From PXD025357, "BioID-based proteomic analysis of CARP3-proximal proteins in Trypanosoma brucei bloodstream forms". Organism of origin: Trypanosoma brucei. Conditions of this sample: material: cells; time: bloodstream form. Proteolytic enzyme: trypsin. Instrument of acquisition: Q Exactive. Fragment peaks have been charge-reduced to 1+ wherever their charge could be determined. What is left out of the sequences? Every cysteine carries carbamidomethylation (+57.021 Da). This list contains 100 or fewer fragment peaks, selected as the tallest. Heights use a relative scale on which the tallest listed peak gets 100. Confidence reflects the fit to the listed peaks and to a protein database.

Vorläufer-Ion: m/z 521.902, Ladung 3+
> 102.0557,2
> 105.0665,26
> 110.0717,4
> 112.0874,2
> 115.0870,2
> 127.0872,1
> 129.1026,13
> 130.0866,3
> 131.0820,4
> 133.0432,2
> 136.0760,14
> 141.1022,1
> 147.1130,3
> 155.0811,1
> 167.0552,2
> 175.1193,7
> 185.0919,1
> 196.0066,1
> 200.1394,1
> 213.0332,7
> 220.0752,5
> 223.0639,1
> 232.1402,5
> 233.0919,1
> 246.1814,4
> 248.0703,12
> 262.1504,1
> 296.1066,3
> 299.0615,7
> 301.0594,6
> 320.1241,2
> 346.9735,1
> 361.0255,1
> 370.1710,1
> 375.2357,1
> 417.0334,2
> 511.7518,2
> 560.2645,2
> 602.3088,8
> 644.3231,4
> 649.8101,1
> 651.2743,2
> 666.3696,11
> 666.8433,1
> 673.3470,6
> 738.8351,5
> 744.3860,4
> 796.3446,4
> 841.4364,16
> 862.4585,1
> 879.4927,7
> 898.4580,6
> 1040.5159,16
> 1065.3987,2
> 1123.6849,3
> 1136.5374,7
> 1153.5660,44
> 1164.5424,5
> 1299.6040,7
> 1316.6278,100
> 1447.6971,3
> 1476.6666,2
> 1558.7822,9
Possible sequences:
1) SCYNCGRPGHISR: high, 99%
Modifications: only the fixed ones
Formula: C62H98N24O20S2
Calculated monoisotopic mass: 1562.6831 Da
Share of listed intensity explained: 55%
Backbone bonds with an ion: 8 of 12
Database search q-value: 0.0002
Species: Trypanosoma brucei
Observed mass: 1562.684 Da
Residues whose order the peaks leave open: N4-C5, G6-R7, P8-H10
Interpreted peaks:
1316.6278,y11
1153.5660,y10
136.0760,immonium Y
248.0703,b2
666.3696,y6
1299.6040,y11-NH3
879.4927,y8
1136.5374,y10-NH3
175.1193,y1
738.8351,y12++
220.0752,a2
110.0717,immonium H
133.0432,immonium C(cam)
1476.6666,y12
511.7518,y9-NH3++
112.0874,immonium R-NH3
262.1504,y2
375.2357,y3
155.0811,internal PG
649.8101,y11-H2O++
862.4585,y8-NH3
127.0872,internal PG-CO